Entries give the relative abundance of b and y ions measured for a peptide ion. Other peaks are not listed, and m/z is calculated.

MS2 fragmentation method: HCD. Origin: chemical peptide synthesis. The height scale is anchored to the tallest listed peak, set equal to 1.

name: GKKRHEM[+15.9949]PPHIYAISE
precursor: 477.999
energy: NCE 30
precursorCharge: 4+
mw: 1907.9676
masses: [148.060,186.124,235.092,368.714,405.545,442.232,443.240,497.594,521.273,539.285,558.968,587.979,607.814,664.356,736.421,745.888,781.406,837.948,883.457]
heights: [0.60,0.01,0.43,0.01,0.30,0.02,0.40,0.57,0.72,0.03,0.02,0.07,1.00,0.32,0.01,0.12,0.38,0.05,0.01]
assignment: ["y1","b2","y2","b6++","b10+++","b7++","b11+++","b12+++","b13+++","b9++","b14+++","b15+++","b10++","b11++","b6","b12++","b13++","b14++","b7"]

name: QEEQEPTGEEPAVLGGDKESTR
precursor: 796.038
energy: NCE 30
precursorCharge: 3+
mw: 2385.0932
masses: [175.119,258.108,363.199,387.151,425.207,481.749,492.241,515.210,531.283,615.328,620.336,644.252,679.849,735.363,744.370,772.881,792.385,823.405,849.406,871.931,936.453,962.490,1055.974,1061.559,1065.003,1129.525,1132.596,1157.459,1229.648,1358.691,1544.755]
heights: [0.04,0.26,0.05,0.16,0.04,0.08,0.03,0.07,0.04,0.27,0.08,0.07,0.09,0.03,0.04,0.15,0.06,0.08,0.35,1.00,0.09,0.30,0.03,0.09,0.07,0.03,0.05,0.02,0.30,0.04,0.02]
assignment: ["y1","b2","y3","b3","y8++","y9++","y4","b4","y10++","y12++","y5","b5","y13++","y6","y14++","y15++","y7","y16++","y8","y17++","y18++","y9","b20++","y10","y20++","y21++","y11","b10","y12","y13","y15"]

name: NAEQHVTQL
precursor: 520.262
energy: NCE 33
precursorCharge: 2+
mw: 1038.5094
masses: [132.102,186.087,260.160,315.130,580.247,597.336,679.316,780.363,854.437]
heights: [0.78,1.00,0.31,0.33,0.47,0.26,0.76,0.48,0.40]
assignment: ["y1","b2","y2","b3","b5","y5","b6","b7","y7"]

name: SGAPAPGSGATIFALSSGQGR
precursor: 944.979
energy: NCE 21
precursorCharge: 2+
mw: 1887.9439
masses: [145.061,175.119,216.098,232.140,313.151,360.199,384.188,417.220,481.241,504.252,538.262,591.284,625.294,682.315,704.369,753.389,775.406,788.908,837.434,854.400,872.952,901.463,922.474,967.484,1035.558,1114.553,1136.606,1185.590,1207.643,1264.664,1298.674,1351.696,1385.706,1408.718,1472.738,1505.771,1576.808,1673.861]
heights: [0.01,0.02,0.02,0.05,0.06,0.02,0.42,0.07,0.03,0.13,0.04,0.19,0.09,0.03,0.09,0.98,0.14,0.02,1.00,0.04,0.14,0.03,0.22,0.10,0.05,0.05,0.06,0.04,0.02,0.10,0.04,0.04,0.04,0.03,0.02,0.27,0.03,0.01]
assignment: ["b2","y1","b3","y2","b4","y3","b5","y4","b6","y5","b7","y6","b8","b9","y7","y16++","y8","y17++","y18++","b11","y19++","y20++","y9","b12","y10","b13","y11","b14","y12","y13","b15","y14","b16","y15","b17","y16","y17","y18"]

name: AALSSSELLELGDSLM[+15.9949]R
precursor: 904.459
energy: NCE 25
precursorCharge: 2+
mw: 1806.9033
masses: [143.081,175.119,256.166,322.154,343.198,430.230,435.238,517.262,522.270,637.297,646.304,689.848,694.319,733.364,759.388,776.880,807.403,833.422,868.940,872.472,936.445,1001.515,1049.530,1114.599,1162.614,1171.620,1286.647,1291.656,1373.679,1378.688,1465.720,1486.764,1552.752,1633.799,1665.836]
heights: [0.03,0.06,0.12,0.07,0.12,0.04,0.06,0.03,0.21,0.21,0.21,0.01,1.00,0.01,0.32,0.04,0.58,0.07,0.01,0.24,0.69,0.24,0.50,0.11,0.25,0.03,0.02,0.11,0.01,0.14,0.12,0.01,0.09,0.01,0.01]
assignment: ["b2","y1","b3","y2","b4","b5","y3","b6","y4","y5","b7","y12++","y6","y13++","b8","y14++","y7","y15++","y16++","b9","y8","b10","y9","b11","y10","b12","b13","y11","b14","y12","y13","b15","y14","b16","y15"]

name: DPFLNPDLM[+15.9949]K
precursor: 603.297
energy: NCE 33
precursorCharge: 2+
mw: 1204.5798
masses: [147.113,213.087,294.148,310.160,360.155,367.181,407.232,423.723,473.239,522.259,545.784,587.282,619.312,684.335,733.355,799.362,846.439,912.446,993.507,1090.560]
heights: [0.08,0.59,0.25,0.01,1.00,0.01,0.25,0.01,0.17,0.08,0.09,0.13,0.88,0.02,0.57,0.02,0.32,0.02,0.17,0.01]
assignment: ["y1","b2","y2","y5++","b3","y6++","y3","y7++","b4","y4","y9++","b5","y5","b6","y6","b7","y7","b8","y8","y9"]

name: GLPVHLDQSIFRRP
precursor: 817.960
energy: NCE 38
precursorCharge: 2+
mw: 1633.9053
masses: [116.071,171.113,268.166,272.172,452.262,504.293,617.377,634.847,684.381,732.404,732.907,760.428,775.457,789.449,903.516,1131.627]
heights: [0.15,0.10,0.41,0.21,0.17,0.33,0.14,0.34,0.49,0.31,1.00,0.16,0.10,0.19,0.52,0.09]
assignment: ["y1","b2","b3","y2","y7++","b5","b6","y10++","y11++","b7","y12++","b13++","y6","y13++","y7","y9"]

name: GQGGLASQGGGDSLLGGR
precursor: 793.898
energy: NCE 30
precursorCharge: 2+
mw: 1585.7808
masses: [175.119,186.087,232.140,243.109,289.162,300.130,402.246,413.214,484.251,508.760,515.330,571.283,602.362,717.389,756.363,774.410,831.432,888.453,1016.512,1103.544,1174.581,1287.665,1344.687]
heights: [0.06,0.03,0.07,0.07,0.41,0.17,0.19,0.20,0.12,0.02,0.06,0.05,0.28,0.06,0.02,0.11,0.24,1.00,0.38,0.96,0.70,0.05,0.03]
assignment: ["y1","b2","y2","b3","y3","b4","y4","b5","b6","y11++","y5","b7","y6","y7","b9","y8","y9","y10","y11","y12","y13","y14","y15"]

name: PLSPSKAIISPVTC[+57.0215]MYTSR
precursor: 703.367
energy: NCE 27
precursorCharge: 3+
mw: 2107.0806
masses: [175.119,211.144,298.176,363.199,526.262,557.755,714.355,794.477,817.333,918.381,923.976,949.479,994.593,1017.449,1114.502,1201.534]
heights: [0.69,0.81,0.58,0.25,0.45,0.94,0.39,0.40,0.39,1.00,0.25,0.62,0.36,0.26,0.80,0.69]
assignment: ["y1","b2","b3","y3","y4","y9++","y12++","b8","y6","y7","b17++","y17++","b10","y8","y9","y10"]